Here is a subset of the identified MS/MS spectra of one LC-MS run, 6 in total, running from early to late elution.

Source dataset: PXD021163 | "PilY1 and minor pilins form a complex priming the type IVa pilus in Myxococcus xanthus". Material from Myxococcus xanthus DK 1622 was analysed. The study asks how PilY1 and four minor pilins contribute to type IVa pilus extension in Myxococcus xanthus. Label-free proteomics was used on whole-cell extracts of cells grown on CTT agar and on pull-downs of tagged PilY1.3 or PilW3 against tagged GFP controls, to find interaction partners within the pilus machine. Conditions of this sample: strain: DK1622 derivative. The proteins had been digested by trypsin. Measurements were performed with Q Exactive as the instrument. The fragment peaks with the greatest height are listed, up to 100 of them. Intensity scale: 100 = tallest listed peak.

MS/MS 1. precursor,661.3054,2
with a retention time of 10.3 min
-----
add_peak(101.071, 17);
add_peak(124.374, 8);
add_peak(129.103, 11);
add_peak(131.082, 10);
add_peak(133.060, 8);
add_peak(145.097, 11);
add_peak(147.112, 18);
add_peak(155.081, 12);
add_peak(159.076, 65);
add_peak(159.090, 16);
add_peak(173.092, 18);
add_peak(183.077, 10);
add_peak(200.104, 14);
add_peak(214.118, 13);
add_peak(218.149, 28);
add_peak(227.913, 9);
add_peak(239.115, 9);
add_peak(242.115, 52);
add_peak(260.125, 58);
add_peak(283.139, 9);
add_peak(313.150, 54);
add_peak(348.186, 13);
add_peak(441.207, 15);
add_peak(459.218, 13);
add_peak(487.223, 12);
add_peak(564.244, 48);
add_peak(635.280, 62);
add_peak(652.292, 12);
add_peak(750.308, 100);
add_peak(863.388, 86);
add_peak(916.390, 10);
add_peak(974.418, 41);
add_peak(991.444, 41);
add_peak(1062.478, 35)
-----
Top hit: TGTAQLDAGC(cam)EAK
Estimated confidence: 0.99
Other possibilities: nothing close
PTMs: carbamidomethylation on C10; Organism: Myxococcus xanthus; Measured neutral mass: 1320.596 Da
Identified fragments: {"y1 +K": 147.112, "y2 +A": 218.149, "y5 +GC(cam)E": 564.244, "y6 +A": 635.280, "y7 +D": 750.308, "y8 +L": 863.388, "y9 +Q": 991.444, "y10 +A": 1062.478, "b2 +TG": 159.076, "b3 +T": 260.125, "b5 +AQ": 459.218, "y1-H2O": 129.103, "y9-NH3": 974.418, "y9-H2O(2+)": 487.223, "b3-H2O": 242.115, "b4-H2O": 313.150, "b5-H2O": 441.207, "a2": 131.082, "precursor-H2O(2+)": 652.292, "int TA-CO": 145.097, "int TA-H2O": 155.081, "int TA": 173.092, "int AQ": 200.104, "imm(Q)": 101.071}

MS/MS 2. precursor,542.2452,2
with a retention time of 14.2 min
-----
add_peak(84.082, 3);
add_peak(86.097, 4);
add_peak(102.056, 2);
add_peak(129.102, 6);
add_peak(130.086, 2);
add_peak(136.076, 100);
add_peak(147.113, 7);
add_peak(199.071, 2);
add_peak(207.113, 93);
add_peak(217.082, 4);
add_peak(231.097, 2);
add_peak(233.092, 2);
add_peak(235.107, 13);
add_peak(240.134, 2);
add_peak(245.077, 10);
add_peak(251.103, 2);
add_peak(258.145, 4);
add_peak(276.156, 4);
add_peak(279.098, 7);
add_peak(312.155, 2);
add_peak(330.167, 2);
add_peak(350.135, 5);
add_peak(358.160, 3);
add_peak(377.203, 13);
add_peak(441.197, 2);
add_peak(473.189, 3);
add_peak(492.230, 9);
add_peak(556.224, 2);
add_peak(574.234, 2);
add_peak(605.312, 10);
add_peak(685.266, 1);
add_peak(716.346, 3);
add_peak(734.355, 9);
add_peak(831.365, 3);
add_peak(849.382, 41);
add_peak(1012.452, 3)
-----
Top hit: AYDELDTEK
Estimated confidence: 0.99
Other possibilities: nothing close
PTMs: none; Organism: Myxococcus xanthus; Measured neutral mass: 1082.476 Da
Identified fragments: {"y1 +K": 147.113, "y2 +E": 276.156, "y3 +T": 377.203, "y4 +D": 492.230, "y5 +L": 605.312, "y6 +E": 734.355, "y7 +D": 849.382, "y8 +Y": 1012.452, "b2 +AY": 235.107, "b3 +D": 350.135, "y1-H2O": 129.102, "y1-NH3": 130.086, "y2-H2O": 258.145, "y6-H2O": 716.346, "y7-H2O": 831.365, "a2": 207.113, "int DT-H2O": 199.071, "int DT": 217.082, "int TE": 231.097, "int DE": 245.077, "int YD-CO": 251.103, "int YD": 279.098, "int LDT-H2O": 312.155, "int LDT": 330.167, "int DEL": 358.160, "int DELD": 473.189, "imm(K-NH3)": 84.082, "imm(L/I)": 86.097, "imm(E)": 102.056, "imm(Y)": 136.076}

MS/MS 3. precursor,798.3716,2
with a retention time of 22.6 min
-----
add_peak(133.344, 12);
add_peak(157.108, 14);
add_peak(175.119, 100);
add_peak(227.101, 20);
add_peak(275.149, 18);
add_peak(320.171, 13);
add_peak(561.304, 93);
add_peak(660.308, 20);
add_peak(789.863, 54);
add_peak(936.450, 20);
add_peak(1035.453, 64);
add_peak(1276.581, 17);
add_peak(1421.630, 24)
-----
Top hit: RYPGGEPYDLASDR
Estimated confidence: 0.90
Other possibilities: nothing close
PTMs: none; Organism: Myxococcus xanthus; Measured neutral mass: 1594.729 Da
Identified fragments: {"y1 +R": 175.119, "y5": 561.304, "y8 +PYD": 936.450, "y12": 1276.581, "b2 +RY": 320.171, "b6": 660.308, "b9 +PYD": 1035.453, "b13": 1421.630, "y1-H2O": 157.108, "precursor-NH3(2+)": 789.863, "int EP": 227.101}

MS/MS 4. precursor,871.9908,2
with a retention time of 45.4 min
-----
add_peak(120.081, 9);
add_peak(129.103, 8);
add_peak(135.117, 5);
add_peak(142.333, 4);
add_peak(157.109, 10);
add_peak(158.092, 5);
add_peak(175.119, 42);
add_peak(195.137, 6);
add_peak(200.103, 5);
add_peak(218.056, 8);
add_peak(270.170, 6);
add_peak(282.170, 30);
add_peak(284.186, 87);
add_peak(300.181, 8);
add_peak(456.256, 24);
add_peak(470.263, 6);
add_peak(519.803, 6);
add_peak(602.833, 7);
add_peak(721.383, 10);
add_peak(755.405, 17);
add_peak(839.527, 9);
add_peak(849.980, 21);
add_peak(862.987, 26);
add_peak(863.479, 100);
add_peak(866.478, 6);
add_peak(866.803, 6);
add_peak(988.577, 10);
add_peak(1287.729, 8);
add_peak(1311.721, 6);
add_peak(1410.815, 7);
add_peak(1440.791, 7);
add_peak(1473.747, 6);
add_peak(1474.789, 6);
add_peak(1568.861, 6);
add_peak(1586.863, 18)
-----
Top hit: RAVEVAEALVTTAVASR
Estimated confidence: 0.99
Other possibilities: nothing close
PTMs: none; Organism: Myxococcus xanthus; Measured neutral mass: 1741.967 Da
Identified fragments: {"y1 +R": 175.119, "y10": 988.577, "y13 +VAE": 1287.729, "y16 +AVE": 1586.863, "b4": 456.256, "b7 +VAE": 755.405, "b9(2+) +AL": 470.263, "b10(2+) +V": 519.803, "b13 +TTA": 1311.721, "b14 +V": 1410.815, "b16 +AS": 1568.861, "y1-H2O": 157.109, "y1-NH3": 158.092, "precursor-H2O(2+)": 862.987, "precursor-NH3(2+)": 863.479}

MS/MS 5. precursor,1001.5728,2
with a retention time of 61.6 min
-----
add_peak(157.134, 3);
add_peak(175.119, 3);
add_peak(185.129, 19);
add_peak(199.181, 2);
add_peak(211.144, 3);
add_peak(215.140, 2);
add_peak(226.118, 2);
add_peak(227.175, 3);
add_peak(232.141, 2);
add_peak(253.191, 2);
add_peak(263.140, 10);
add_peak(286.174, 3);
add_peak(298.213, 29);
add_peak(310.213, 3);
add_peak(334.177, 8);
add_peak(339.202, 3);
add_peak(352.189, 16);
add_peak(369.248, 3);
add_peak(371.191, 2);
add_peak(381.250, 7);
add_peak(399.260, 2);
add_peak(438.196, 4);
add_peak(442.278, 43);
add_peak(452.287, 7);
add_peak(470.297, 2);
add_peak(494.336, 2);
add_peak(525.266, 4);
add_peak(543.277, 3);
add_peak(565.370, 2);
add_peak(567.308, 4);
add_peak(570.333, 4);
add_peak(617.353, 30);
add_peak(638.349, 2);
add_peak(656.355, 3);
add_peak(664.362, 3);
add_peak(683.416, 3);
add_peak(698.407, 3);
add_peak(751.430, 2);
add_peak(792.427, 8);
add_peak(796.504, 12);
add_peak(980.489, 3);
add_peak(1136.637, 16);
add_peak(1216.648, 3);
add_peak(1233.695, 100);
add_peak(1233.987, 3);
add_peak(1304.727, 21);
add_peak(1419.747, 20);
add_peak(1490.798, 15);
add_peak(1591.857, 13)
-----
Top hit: ALLLTADAPPQDILQPLGR
Estimated confidence: 0.99
Other possibilities: nothing close
PTMs: none; Organism: Myxococcus xanthus; Measured neutral mass: 2001.131 Da
Identified fragments: {"y1 +R": 175.119, "y2 +G": 232.141, "y4 +PL": 442.278, "y5 +Q": 570.333, "y6 +L": 683.416, "y7 +I": 796.504, "y10 +PQD": 1136.637, "y11 +P": 1233.695, "y11(2+)": 617.353, "y12 +A": 1304.727, "y13 +D": 1419.747, "y14 +A": 1490.798, "y15 +T": 1591.857, "b2 +AL": 185.129, "b3 +L": 298.213, "b7": 698.407, "b5-H2O": 494.336, "b6-H2O": 565.370, "b8-H2O": 751.430, "a2": 157.134, "int LL-CO": 199.181, "int PL": 211.144, "int LT": 215.140, "int PQ": 226.118, "int LL": 227.175, "int LTA": 286.174, "int LQP": 339.202, "int LLTA": 399.260, "int PPQD": 438.196, "int ILQP": 452.287}

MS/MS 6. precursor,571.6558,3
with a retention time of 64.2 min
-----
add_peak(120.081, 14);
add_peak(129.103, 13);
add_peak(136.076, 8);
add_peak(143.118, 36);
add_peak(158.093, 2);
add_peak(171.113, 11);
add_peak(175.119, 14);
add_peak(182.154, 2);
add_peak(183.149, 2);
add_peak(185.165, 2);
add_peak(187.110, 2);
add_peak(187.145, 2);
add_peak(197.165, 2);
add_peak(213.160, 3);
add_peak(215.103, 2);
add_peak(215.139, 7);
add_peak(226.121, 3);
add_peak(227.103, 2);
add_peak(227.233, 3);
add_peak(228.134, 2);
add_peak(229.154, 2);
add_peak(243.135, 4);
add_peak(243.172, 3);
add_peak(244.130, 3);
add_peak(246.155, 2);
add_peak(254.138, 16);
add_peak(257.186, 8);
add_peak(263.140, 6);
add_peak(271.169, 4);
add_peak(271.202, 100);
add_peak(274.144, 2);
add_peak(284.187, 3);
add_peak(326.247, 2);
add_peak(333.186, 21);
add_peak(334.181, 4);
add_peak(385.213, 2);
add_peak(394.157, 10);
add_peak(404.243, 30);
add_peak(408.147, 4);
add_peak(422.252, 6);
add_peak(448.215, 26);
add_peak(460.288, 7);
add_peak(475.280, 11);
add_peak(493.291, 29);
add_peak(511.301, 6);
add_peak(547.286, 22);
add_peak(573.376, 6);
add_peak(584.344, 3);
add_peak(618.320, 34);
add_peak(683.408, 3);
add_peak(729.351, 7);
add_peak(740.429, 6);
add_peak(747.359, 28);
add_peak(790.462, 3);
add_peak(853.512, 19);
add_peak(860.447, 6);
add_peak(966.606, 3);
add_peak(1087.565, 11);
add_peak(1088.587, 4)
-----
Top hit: GLVDKLGGLLEAVDSAR
Estimated confidence: 0.99
Other possibilities: nothing close
PTMs: none; Organism: Myxococcus xanthus; Measured neutral mass: 1711.946 Da
Identified fragments: {"y1 +R": 175.119, "y2 +A": 246.155, "y3 +S": 333.186, "y4 +D": 448.215, "y5 +V": 547.286, "y5(2+)": 274.144, "y6 +A": 618.320, "y7 +E": 747.359, "y8 +L": 860.447, "y11 +GGL": 1087.565, "b2 +GL": 171.113, "b4 +VD": 385.213, "b7 +KLG": 683.408, "b8 +G": 740.429, "b9 +L": 853.512, "b10 +L": 966.606, "y1-NH3": 158.093, "y7-H2O": 729.351, "b10-NH3(2+)": 475.280, "a2": 143.118, "int LV-CO": 185.165, "int LV": 213.160, "int VD": 215.103, "int LE-CO": 215.139, "int LGG": 228.134, "int LE": 243.135, "int DK": 244.130}